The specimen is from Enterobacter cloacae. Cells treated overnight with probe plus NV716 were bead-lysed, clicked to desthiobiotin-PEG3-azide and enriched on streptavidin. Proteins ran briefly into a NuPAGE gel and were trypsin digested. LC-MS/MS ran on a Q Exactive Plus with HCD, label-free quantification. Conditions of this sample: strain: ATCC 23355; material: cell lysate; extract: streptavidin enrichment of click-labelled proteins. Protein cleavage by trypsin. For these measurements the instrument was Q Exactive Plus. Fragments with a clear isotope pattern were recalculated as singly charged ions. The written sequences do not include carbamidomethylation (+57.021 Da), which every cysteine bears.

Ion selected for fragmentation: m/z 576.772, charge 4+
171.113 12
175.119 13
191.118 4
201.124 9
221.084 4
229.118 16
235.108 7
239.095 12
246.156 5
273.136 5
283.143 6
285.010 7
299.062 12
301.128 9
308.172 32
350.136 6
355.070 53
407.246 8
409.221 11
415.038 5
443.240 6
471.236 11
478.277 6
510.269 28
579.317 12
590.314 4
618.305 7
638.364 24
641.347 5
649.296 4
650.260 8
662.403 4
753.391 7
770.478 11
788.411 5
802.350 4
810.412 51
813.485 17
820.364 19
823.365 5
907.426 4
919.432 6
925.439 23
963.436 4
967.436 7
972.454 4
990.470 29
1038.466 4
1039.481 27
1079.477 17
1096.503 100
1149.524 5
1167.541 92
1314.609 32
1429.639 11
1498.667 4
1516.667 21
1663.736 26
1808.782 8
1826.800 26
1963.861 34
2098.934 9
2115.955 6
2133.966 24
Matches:
- AVGLHYFSDFAGNDGDKTYAR - firm
Modifications: none | Theoretical neutral mass: 2303.0607 Da | Matched intensity: 74% | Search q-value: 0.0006 | From protein: Porin OmpF (ompF, A0A7H8UKZ6) | Stretches of unproven order: A1-V2, G3-L4
What each peak is: 175.119: y1+, 246.156: y2+, 409.221: y3+, 510.269: y4+, 638.364: y5+, 753.391: y6+, 810.412: y7+, 925.439: y8+, 1039.481: y9+, 1096.503: y10+, 1167.541: y11+, 1314.609: y12+, 1429.639: y13+, 1516.667: y14+, 1663.736: y15+, 1826.800: y16+, 1963.861: y17+, 2133.966: y19+, 171.113: b2+, 478.277: b5+, 641.347: b6+, 788.411: b7+, 990.470: b9+, 907.426: y8-H2O+, 1079.477: y10-NH3+, 1149.524: y11-H2O+, 649.296: y12-NH3++, 1498.667: y14-H2O+, 823.365: y15-H2O++, 1808.782: y16-H2O+, 2115.955: y19-H2O+, 972.454: b9-H2O+, 235.108: internal FS, 273.136: internal HY-CO, 301.128: internal HY, 308.172: internal GLH, 350.136: internal FSD, 471.236: internal GLHY